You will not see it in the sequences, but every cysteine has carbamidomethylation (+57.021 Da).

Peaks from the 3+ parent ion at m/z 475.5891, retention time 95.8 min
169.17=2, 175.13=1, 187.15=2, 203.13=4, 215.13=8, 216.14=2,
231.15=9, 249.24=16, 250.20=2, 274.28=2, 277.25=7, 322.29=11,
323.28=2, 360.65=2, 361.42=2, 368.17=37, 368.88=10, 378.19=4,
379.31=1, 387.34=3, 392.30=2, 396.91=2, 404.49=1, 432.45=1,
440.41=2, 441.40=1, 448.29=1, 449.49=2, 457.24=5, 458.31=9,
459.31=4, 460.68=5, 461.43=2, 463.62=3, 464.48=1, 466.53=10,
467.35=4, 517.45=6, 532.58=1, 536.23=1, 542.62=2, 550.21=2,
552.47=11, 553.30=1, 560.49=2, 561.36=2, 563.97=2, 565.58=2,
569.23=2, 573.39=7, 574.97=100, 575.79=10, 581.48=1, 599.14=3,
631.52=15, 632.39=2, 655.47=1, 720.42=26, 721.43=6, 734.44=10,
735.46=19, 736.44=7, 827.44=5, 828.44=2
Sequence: YLDLQGGKLDFR [99%]
Chemical formula: C65H101N17O19 | Calculated monoisotopic mass: 1423.7460 Da | Explained intensity: 54% | Bond coverage: 6 of 11 | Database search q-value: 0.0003 | Neutral mass: 1423.745 Da
Peak assignments:
y2 322.29
y6 735.46
y6++ 368.17
y7++ 396.91
y9++ 517.45
y10++ 574.97
y11++ 631.52
b2 277.25
b3 392.30
b10++ 552.47
a2 249.24
y6 13C 736.44

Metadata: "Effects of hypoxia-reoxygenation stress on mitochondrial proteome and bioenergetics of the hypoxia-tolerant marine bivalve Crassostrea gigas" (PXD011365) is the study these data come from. The material is from Magallana gigas. Experimental condition: material: gill mitochondria; extract: phosphoprotein-enriched mitochondrial proteins. enzyme=trypsin. The spectra were recorded with CID fragmentation. Fragment tolerance: 0.5 m/z.